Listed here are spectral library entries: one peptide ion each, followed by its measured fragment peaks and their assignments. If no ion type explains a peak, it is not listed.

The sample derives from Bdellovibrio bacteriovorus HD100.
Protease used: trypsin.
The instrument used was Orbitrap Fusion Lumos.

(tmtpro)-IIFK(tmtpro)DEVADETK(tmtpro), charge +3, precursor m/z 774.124
305.214 44 whole tag
390.302 31 a1
418.297 100 b1
451.318 50 y1
531.381 46 b2
552.366 36 y2
613.391 50 b5++
677.912 65 b6++
678.446 19 b3
681.408 61 y3
727.447 41 b7++
762.961 16 b8++
768.118 25 parent-H2O+++
796.434 39 y4
820.480 48 b9++
821.961 16 y9++
867.472 66 y5
885.000 18 b10++
895.493 28 y10++
935.525 15 b11++
952.035 31 y11++
966.541 23 y6
1095.584 34 y7
1210.614 18 y8
Certainty: secure

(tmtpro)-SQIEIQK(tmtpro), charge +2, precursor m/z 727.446
305.214 23 whole tag
392.246 29 b1
451.319 49 y1
492.309 6 a2
502.294 7 b2-H2O
520.304 52 b2
562.352 16 y2-NH3
579.377 54 y2
605.394 17 a3
633.388 42 b3
692.462 46 y3
718.444 14 parent-H2O++
718.933 21 parent-NH3++
734.435 12 a4
762.430 100 b4
821.504 44 y4
847.524 8 a5
875.514 58 b5
934.588 17 y5
975.576 5 a6
1003.572 42 b6
1045.624 6 y6-NH3
1062.648 11 y6
Certainty: secure

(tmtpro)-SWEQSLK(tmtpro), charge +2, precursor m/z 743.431
305.214 43 whole tag
392.246 61 b1
451.320 100 y1
550.333 16 a2
564.404 33 y2
578.322 24 b2
651.436 67 y3
679.374 16 a3
707.368 74 b3
734.427 18 parent-H2O++
762.469 19 y4-NH3
779.493 37 y4
807.433 9 a4
835.428 52 b4
894.467 15 a5
908.536 41 y5
922.458 51 b5
1017.528 22 b6-H2O
1035.540 44 b6
1094.613 24 y6
Certainty: secure

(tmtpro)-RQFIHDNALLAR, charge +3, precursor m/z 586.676
175.119 92 y1
305.214 17 whole tag
368.724 21 b3++
455.248 36 y8++
493.794 26 b5++
551.309 59 b6++
580.999 30 parent-NH3+++
581.334 51 parent-NH3+++ isotope
608.331 46 b7++
643.848 68 b8++
657.405 100 y6
700.394 44 b9++
700.892 53 b9++ isotope
772.431 68 y7
832.505 18 b4-NH3
909.489 65 y8
1022.579 22 y9
1169.642 16 y10
1297.703 16 y11
Certainty: secure